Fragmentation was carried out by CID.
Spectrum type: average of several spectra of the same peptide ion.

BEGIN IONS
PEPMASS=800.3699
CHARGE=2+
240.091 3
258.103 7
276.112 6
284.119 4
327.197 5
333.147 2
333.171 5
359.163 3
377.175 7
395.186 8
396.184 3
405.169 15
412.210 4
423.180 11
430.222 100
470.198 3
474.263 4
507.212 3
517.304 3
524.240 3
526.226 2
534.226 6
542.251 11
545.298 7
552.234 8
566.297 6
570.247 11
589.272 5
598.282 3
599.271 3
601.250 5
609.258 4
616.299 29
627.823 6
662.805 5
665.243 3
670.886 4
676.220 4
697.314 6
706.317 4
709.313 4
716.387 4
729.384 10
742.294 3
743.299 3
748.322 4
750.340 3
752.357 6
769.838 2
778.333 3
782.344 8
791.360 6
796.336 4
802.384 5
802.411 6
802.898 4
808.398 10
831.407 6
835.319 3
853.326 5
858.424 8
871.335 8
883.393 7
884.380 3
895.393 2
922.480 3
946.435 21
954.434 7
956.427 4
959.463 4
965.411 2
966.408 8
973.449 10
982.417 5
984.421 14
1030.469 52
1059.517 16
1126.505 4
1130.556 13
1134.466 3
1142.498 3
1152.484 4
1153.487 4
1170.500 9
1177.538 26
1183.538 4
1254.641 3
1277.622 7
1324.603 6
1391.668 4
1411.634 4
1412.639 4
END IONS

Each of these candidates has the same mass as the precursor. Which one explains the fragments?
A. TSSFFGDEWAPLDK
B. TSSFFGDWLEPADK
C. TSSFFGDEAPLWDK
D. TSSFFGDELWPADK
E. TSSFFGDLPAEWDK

Result: D, TSSFFGDELWPADK. b and y ions with a match: 15 for A, 16 for B, 16 for C, 20 for D and 14 for E.

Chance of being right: 99%
Fragment annotation: y4 (430.222), y9 (1030.469), y5 (616.299), y10 (1177.538), b4-H2O (405.169), b9 (984.421), b4 (423.180), b5 (570.247), a5 (542.251), y6 (729.384), y8 (973.449), b10 (1170.500), y7 (858.424), b5-H2O (552.234), b8 (871.335), a4 (395.186), b9-H2O (966.408), b3-H2O (258.103), prec-H2O++ (791.360), y12-H2O++ (697.314), b3 (276.112), y11 (1324.603), y10++ (589.272), y11++ (662.805), y3 (333.171), b8-H2O (853.326), int(PAD) (284.119), y4-H2O (412.210), b10-H2O isotope (1153.487), y12 isotope (1412.639), y8-NH3 (956.427), y12++ (706.317), b10-H2O (1152.484), b6-H2O (609.258), y12 (1411.634), a4 isotope (396.184), a10 (1142.498), b7 (742.294), y5-NH3 (599.271), int(WPAD) (470.198)